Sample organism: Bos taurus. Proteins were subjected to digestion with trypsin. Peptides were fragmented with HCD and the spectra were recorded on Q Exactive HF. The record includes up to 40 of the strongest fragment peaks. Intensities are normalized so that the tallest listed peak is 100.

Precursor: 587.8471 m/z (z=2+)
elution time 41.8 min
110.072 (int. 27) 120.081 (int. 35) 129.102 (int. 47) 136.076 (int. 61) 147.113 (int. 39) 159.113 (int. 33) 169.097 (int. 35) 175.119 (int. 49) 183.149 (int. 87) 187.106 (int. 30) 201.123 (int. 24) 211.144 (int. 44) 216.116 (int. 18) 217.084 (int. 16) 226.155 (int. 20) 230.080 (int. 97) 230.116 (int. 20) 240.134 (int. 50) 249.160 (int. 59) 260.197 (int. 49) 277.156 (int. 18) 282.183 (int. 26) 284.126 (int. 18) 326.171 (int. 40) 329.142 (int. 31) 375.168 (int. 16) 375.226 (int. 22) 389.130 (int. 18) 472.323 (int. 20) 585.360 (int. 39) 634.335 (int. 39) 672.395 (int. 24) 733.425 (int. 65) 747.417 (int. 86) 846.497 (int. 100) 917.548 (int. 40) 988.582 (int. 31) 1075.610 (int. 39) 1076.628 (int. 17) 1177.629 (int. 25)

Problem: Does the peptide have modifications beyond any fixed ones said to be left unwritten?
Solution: Yes, report carbamidomethylation on C6.

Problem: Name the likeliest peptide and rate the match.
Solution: VSAALC(cam)TLVLK, probability 99%

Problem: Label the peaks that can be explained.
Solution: 129.102 is y1-H2O, 147.113 is y1, 159.113 is a2, 169.097 is b2-H2O, 187.106 is b2, 240.134 is b3-H2O, 260.197 is y2, 375.168 is internal LC(cam)T, 733.425 is y6, 846.497 is y7, 917.548 is y8, 988.582 is y9, 1075.610 is y10

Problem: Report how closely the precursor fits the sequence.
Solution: A theoretical m/z of 587.8468 puts the error at +0.4 ppm.

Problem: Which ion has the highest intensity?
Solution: The ion y7 accounts for m/z 846.497: the last 7 residues (LCTLVLK), charge 1+.